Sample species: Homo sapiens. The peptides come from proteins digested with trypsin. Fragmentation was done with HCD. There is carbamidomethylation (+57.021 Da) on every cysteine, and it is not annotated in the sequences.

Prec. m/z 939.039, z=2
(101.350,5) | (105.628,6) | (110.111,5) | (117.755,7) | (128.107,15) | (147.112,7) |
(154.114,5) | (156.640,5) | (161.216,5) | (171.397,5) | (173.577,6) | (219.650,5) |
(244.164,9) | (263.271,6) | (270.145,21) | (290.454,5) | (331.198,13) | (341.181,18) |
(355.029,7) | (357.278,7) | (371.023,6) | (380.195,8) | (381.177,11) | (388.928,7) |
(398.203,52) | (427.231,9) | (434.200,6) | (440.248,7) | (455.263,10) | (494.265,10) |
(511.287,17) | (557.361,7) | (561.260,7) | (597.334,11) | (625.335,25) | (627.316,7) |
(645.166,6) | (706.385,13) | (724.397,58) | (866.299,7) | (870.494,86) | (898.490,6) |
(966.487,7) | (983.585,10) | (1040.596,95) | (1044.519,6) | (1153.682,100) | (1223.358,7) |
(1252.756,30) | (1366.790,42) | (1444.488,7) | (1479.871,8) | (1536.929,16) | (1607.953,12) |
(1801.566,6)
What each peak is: y1+ = 147.112, y2+ = 244.164, y3+ = 331.198, y5+ = 557.361, y8+ = 870.494, y9+ = 983.585, y10+ = 1040.596, y11+ = 1153.682, y12+ = 1252.756, y13+ = 1366.790, y14+ = 1479.871, y16+ = 1607.953, b2+ = 270.145, b3+ = 341.181, b4+ = 398.203, b5+ = 511.287, b6+ = 625.335, b7+ = 724.397, b4-H2O+ = 380.195, b4-NH3+ = 381.177, b5-NH3+ = 494.265, b7-H2O+ = 706.385, a1+ = 128.107, a6+ = 597.334
Putative IDs:
1. (ac)-INAGLNVIGIPSEIISPK	firm
Modified residues: acetylation on the N-terminus | Calculated mass: 1876.0670 Da | Backbone bonds with an ion: 13 of 17 | Protein match: Pyruvate dehydrogenase phosphatase regulatory subunit, mitochondrial (PDPR, Q8NCN5) | Organism: Homo sapiens